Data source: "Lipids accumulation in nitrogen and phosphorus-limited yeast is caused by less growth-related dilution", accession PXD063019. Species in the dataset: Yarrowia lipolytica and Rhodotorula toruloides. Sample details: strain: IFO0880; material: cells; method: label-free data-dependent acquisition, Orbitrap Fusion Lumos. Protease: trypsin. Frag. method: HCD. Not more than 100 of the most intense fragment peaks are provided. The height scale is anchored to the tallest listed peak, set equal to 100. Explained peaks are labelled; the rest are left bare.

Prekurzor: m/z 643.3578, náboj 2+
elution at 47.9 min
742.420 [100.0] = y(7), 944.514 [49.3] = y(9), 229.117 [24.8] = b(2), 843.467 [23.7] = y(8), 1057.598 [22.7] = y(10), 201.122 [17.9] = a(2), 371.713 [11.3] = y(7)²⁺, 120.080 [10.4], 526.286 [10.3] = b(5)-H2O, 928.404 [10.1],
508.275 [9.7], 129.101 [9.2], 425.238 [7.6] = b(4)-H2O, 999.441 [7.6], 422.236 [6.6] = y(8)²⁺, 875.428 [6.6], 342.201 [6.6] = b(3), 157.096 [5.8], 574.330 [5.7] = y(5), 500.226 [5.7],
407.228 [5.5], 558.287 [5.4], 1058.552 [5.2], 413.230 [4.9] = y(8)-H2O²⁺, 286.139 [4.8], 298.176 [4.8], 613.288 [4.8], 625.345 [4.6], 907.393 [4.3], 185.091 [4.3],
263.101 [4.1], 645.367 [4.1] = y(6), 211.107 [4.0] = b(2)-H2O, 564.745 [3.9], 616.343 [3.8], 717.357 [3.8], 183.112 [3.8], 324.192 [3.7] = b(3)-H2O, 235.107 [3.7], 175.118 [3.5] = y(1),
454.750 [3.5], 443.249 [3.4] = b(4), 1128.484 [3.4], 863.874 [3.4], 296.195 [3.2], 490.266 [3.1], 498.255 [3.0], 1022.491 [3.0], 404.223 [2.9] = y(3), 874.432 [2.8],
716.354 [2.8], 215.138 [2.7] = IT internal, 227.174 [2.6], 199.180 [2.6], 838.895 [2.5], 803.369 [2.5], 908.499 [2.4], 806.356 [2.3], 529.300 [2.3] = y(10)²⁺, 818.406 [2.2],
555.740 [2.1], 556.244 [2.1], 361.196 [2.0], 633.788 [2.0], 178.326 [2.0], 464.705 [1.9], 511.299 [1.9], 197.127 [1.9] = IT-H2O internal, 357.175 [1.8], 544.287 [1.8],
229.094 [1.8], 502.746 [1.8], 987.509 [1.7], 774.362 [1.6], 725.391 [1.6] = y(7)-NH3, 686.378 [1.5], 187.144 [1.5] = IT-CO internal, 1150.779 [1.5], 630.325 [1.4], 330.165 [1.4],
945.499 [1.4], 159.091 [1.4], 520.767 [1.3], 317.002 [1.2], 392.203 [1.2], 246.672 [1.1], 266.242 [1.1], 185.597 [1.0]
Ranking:
  EVITTPAGLTQR [0.99]
Backbone bonds with an ion: 8 of 11
Order taken from the database: E1-V2, G8-L9, T10-Q11
Probable second peptide in the scan: GVEAWEDHWR/2 at m/z 642.79, with 157.10 = b(2), 286.14 = b(3), 357.18 = b(4), 361.20 = y(2), 498.26 = y(3), 928.40 = y(6), 999.44 = y(7), 1128.48 = y(8)